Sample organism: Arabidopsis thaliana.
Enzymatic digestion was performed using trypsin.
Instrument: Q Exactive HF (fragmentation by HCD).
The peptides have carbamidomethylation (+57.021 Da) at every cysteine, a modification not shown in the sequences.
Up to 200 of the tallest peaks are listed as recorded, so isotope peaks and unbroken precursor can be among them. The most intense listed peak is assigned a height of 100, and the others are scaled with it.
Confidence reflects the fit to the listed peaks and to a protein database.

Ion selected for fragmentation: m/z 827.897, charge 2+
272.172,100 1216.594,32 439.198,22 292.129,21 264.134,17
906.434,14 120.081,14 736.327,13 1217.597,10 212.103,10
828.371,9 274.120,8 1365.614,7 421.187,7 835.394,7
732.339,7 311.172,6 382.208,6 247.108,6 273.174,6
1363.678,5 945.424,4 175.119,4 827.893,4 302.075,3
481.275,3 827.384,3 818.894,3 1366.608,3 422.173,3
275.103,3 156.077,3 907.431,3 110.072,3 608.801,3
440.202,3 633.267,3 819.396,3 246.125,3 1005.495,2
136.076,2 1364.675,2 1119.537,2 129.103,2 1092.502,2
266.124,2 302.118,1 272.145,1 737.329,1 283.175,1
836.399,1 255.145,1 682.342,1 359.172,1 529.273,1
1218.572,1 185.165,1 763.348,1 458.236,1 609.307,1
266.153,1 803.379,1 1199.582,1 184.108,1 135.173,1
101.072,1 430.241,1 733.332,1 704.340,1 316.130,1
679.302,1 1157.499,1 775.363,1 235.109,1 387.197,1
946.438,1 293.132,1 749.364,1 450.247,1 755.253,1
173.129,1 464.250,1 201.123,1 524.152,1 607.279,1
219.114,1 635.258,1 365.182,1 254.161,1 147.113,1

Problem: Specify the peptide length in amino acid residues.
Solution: 14 residues.

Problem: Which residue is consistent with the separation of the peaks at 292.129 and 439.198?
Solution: The separation is 147.069, consistent with phenylalanine (F) at residue mass 147.068.

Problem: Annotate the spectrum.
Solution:
175.12	y1
272.17	y2
387.20	y3
679.30	y5
736.33	y6
835.39	y7
906.43	y8
1005.50	y9
1119.54	y10
1216.59	y11
608.80	y11(2+)
682.34	y12(2+)
292.13	b2
439.20	b3
749.36	b6
254.16	y2-18
255.15	y2-17
274.12	b2-18
275.10	b2-17
421.19	b3-18
422.17	b3-17
633.27	b5-17
732.34	b6-17
803.38	b7-17
1365.61	b12-18
101.07	a1
264.13	a2
818.89	precursor-18(2+)
827.89	precursor(2+)
184.11	int PN-28
212.10	int PN
311.17	int PNV
359.17	int FPN
382.21	int PNVA
481.28	int PNVAV
120.08	Imm-F
136.08	Imm-Y
273.17	y2+i
293.13	b2+i
440.20	b3+i
609.31	y11(2+)+i
737.33	y6+i
819.40	precursor-18(2+)+i
836.40	y7+i
907.43	y8+i
1217.60	y11+i
1366.61	b12-18+i

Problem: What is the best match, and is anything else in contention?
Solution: QYFPNVAVGYEDPR (99%)

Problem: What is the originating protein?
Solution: Spermidine synthase 2 (SPDSYN2, O48661), residues 166 to 179 (not unique: other genes encoding it, 1).